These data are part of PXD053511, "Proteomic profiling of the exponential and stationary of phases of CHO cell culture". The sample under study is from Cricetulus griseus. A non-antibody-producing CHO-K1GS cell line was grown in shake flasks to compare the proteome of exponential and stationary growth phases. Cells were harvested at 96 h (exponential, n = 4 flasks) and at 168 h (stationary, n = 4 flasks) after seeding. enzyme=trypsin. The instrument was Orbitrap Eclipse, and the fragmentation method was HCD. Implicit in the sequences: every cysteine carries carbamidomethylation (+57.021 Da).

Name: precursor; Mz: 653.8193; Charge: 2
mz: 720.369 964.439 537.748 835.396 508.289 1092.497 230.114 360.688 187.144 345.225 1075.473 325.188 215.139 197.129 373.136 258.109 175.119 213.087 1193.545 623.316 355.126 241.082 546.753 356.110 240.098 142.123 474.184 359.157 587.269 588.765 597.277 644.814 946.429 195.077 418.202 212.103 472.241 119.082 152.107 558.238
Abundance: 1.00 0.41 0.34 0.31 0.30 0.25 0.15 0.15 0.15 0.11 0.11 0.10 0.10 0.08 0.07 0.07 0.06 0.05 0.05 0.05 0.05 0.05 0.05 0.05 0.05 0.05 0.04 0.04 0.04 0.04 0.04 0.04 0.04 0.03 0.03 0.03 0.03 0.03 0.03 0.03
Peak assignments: {"175.119": "y1", "345.225": "y3", "508.289": "y4", "623.316": "y5", "720.369": "y6", "360.688": "y6^2", "835.396": "y7", "418.202": "y7^2", "964.439": "y8", "1092.497": "y9", "546.753": "y9^2", "1193.545": "y10", "597.277": "y10^2", "215.139": "b2", "472.241": "b4", "587.269": "b5", "946.429": "y8-H2O", "1075.473": "y9-NH3", "537.748": "y9-H2O^2", "588.765": "y10-NH3^2", "197.129": "b2-H2O", "325.188": "b3-H2O", "187.144": "a2", "644.814": "precursor-H2O^2", "212.103": "int. TQ-H2O", "213.087": "int. DP", "230.114": "int. TQ", "240.098": "int. QE-H2O", "258.109": "int. QE", "355.126": "int. QED-H2O", "359.157": "int. TQE", "373.136": "int. QED", "474.184": "int. TQED"}
Peptide: LTQEDPDYGLR
Match confidence: firm
Alternatives: -
PTMs: none; Molecular formula: C56H87N15O21; Monoisotopic mass: 1305.6201 Da; Precursor mass error: +3.0 ppm; Protein: Catalase (Cat, G3GYY6); Location: 281-291; Species: Cricetulus griseus